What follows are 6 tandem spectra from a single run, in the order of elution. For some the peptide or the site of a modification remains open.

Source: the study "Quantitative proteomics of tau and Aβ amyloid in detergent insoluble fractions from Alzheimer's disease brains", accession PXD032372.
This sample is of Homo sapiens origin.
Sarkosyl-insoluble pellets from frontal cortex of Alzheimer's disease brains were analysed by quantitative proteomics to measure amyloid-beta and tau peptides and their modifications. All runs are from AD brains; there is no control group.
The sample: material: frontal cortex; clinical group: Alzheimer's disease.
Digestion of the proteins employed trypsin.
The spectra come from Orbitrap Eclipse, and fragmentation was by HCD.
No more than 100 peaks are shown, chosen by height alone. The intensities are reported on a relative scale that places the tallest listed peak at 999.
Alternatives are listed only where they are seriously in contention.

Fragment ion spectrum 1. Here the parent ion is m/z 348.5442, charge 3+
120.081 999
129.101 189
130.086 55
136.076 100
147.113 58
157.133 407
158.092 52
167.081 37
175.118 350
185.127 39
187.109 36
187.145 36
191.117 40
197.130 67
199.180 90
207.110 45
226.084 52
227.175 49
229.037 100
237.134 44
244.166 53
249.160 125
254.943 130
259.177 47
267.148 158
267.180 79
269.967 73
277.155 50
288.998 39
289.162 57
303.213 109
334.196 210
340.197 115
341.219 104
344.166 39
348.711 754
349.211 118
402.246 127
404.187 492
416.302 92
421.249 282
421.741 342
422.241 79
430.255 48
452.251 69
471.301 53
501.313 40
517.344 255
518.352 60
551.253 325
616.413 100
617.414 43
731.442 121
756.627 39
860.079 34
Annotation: 175.118 = y1, 303.213 = y2, 416.302 = y3, 517.344 = y4, 259.177 = y4^2, 616.413 = y5, 731.442 = y6, 430.255 = y7^2, 185.127 = b2, 158.092 = y1-NH3, 421.249 = y7-H2O^2, 421.741 = y7-NH3^2, 157.133 = a2, 422.241 = y7-NH3^2 iso1, 518.352 = y4 iso1, 617.414 = y5 iso1
Interpretation: AIQDVTIKR - firm, 99%
PTMs: none
Monoisotopic mass: 1042.6135 Da
Cleavages seen: 7 of 8
Taxon: Homo sapiens
Order not fixed by the main ion series: A1-I2

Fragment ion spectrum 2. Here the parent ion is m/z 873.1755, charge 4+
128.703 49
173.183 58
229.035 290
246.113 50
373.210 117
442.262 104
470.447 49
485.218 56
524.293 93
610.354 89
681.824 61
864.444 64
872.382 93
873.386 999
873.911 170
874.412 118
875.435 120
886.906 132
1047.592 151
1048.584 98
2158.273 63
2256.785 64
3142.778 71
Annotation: 442.262 = y4, 610.354 = y6, 1047.592 = y11, 524.293 = y11^2, 485.218 = b9^2, 681.824 = b13^2, 886.906 = b17^2, 246.113 = a3
Interpretation: DSAQGRPC(cam)PPPQAPANQPEGASSAAPGSPVPAPPTK - tentative, 60%

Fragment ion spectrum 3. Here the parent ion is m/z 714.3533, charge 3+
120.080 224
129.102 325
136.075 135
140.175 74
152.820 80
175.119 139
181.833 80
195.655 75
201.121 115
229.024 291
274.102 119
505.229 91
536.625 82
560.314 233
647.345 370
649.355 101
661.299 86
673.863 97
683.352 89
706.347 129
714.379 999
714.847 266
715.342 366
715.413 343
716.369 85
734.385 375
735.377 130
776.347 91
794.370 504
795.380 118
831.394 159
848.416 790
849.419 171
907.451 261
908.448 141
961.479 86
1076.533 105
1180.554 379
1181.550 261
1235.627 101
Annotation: 175.119 = y1, 560.314 = y5, 647.345 = y6, 734.385 = y7, 848.416 = y8, 1076.533 = y10, 794.370 = b7, 907.451 = b8, 1180.554 = b11, 716.369 = y7-H2O, 831.394 = y8-NH3, 120.080 = b2-H2O^2, 776.347 = b7-H2O, 201.121 = int(SL), 274.102 = int(TGD), 795.380 = b7 iso1, 849.419 = y8 iso1, 908.448 = b8 iso1, 1181.550 = b11 iso1
Interpretation: KQSESSFITGDINSSASLNR - good, 90%
PTMs: none
Monoisotopic mass: 2140.0396 Da
Cleavages seen: 9 of 19
Taxon: Homo sapiens
Order not fixed by the main ion series: K1-F7, T9-G10, A16-N19

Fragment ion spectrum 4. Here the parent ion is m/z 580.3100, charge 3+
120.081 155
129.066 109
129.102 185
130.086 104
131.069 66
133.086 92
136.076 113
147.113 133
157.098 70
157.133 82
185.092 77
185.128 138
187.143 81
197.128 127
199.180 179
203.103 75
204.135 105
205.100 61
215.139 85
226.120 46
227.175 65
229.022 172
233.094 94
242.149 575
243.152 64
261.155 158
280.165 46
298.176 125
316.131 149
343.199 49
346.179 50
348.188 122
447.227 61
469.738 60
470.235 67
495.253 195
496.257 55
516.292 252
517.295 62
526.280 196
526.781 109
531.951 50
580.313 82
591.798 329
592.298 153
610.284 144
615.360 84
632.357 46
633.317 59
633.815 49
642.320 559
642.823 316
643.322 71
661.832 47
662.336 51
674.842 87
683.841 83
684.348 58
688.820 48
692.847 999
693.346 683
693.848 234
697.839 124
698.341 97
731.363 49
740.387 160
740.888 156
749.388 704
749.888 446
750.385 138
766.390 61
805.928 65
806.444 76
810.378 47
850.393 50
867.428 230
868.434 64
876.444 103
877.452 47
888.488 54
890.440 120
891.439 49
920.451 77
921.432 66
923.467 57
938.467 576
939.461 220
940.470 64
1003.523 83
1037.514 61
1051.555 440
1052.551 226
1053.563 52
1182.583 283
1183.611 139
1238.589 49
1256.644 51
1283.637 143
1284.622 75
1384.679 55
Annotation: 147.113 = y1, 261.155 = y2, 1384.679 = y12, 692.847 = y12^2, 749.388 = y13^2, 805.928 = y14^2, 242.149 = b2, 129.102 = y1-H2O, 130.086 = y1-NH3, 683.841 = y12-H2O^2, 740.387 = y13-H2O^2, 580.313 = p^3, 120.081 = Imm-F, 136.076 = Imm-Y, 243.152 = b2 iso1, 684.348 = y12-H2O^2 iso1, 693.346 = y12^2 iso1, 693.848 = y12^2 iso2, 740.888 = y13-H2O^2 iso1, 749.888 = y13^2 iso1, 750.385 = y13^2 iso2
Interpretation: QLLEVVLAFGNYMNK - tentative, 40%; GAILTTMLATRNFSGGK isolated at M+1 - speculative, 30%
More than one peptide fits the precursor and some of the fragments.

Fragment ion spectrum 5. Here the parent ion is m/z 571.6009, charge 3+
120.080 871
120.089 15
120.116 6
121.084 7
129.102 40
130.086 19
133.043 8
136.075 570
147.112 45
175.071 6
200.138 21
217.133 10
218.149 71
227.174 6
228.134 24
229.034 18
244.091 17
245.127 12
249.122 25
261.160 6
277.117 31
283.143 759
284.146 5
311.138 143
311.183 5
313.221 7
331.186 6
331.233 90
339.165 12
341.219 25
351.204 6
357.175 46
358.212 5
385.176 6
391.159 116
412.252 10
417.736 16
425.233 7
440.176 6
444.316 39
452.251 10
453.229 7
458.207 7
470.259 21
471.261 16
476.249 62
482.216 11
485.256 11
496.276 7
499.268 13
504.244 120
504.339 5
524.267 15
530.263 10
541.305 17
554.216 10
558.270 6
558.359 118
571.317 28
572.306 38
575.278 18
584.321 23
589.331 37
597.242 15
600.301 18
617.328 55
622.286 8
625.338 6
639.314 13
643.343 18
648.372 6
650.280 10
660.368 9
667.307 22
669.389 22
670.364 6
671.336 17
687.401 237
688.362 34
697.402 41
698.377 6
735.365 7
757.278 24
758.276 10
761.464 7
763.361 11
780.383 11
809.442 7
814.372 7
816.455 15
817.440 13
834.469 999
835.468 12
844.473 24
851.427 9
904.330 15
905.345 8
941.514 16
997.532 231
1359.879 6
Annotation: 482.216 = y3, 597.242 = y4, 757.278 = y5, 904.330 = y6, 625.338 = b5, 809.442 = b7, 470.259 = b8-NH3^2, 120.080 = Imm-F, 133.043 = Imm-C(cam), 121.084 = Imm-F iso1, 758.276 = y5 iso1
Interpretation: KTFFTLAFC(cam)DFC(cam)R - good, 90%
PTMs: carbamidomethylation on C9 and carbamidomethylation on C12
Monoisotopic mass: 1711.7851 Da
Cleavages seen: 5 of 12
Taxon: Homo sapiens
Order not fixed by the main ion series: K1-T5, L6-A7, F11-R13

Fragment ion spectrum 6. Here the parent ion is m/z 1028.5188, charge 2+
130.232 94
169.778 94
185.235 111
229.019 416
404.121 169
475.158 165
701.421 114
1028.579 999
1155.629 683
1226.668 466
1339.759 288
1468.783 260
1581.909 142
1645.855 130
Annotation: 1155.629 = y10, 1226.668 = y11, 1339.759 = y12, 1468.783 = y13, 404.121 = b3, 475.158 = b4
Interpretation: C(cam)DQALELAPDDNSLLLLR - good, 90%
PTMs: carbamidomethylation on C1
Monoisotopic mass: 2055.0307 Da
Cleavages seen: 6 of 17
Taxon: Homo sapiens
Order not fixed by the main ion series: C1-Q3, P9-R18